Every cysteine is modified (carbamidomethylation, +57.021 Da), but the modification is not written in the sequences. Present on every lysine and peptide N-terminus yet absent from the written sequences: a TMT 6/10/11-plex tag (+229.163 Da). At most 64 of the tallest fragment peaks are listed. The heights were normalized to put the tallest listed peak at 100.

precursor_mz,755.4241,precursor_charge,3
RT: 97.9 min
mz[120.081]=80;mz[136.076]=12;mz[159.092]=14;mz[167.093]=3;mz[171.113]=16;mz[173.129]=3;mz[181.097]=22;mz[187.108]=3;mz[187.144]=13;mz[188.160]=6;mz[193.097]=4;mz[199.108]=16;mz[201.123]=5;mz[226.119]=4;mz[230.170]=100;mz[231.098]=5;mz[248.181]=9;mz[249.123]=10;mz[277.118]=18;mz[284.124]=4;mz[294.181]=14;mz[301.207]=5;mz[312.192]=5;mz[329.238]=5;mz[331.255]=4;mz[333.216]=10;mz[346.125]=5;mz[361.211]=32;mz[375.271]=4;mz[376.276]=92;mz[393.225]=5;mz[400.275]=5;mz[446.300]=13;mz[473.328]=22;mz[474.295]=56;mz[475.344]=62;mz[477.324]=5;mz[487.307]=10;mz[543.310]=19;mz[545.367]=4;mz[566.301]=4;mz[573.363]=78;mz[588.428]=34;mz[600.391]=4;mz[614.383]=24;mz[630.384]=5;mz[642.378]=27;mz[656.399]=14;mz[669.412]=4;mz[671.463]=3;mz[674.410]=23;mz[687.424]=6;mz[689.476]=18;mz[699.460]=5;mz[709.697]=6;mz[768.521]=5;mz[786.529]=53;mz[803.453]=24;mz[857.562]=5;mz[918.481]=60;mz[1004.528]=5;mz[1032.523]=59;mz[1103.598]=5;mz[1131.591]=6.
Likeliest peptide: MLVTEDNVFEAPTLVK
Est. probability: 0.99
PTMs: only the fixed ones
Elemental formula: C97[13C]8H172N20[15N]2O30S
Precursor error: -1.5 ppm
Explained intensity: 80%
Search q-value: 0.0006
Taxon: Mus musculus
Order not shown by the fragments: F9-E10
Assigned peaks:
cleaved tag 230.17
y1 376.28
Imm-F 120.08
b3 573.36
y2 475.34
b6 918.48
b7 1032.52
b2 474.30
y5 786.53
y3 588.43
b1 361.21
b5 803.45
b4 674.41
int(PT-H2O) 181.10
int(FE) 277.12
y4 689.48
int(PT) 199.11
int(PT-CO) 171.11
b4-H2O 656.40
int(PTL-H2O) 294.18
a2 446.30
a1 333.22
int(FE-CO) 249.12
b8 1131.59
a7 1004.53
y6 857.56
y5-H2O 768.52
int(TED) 346.13
a8 1103.60
int(VT) 201.12
int(PTL) 312.19
int(TE) 231.10
a3 545.37
y4-H2O 671.46
int(VT-CO) 173.13

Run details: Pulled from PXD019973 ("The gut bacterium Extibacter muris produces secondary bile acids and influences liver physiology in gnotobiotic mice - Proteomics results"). The biological material was derived from Mus musculus. Liver lysed in urea/CHAPS buffer, desalted, TMT-10-plex labelled; nano-UPLC (C18, 150 min gradient) on Q Exactive HF; search against mouse UniProt in ProteomeDiscoverer 2.2. Recorded for this sample: material: liver. For digestion, trypsin was used. Mass spectrometer: Q Exactive HF.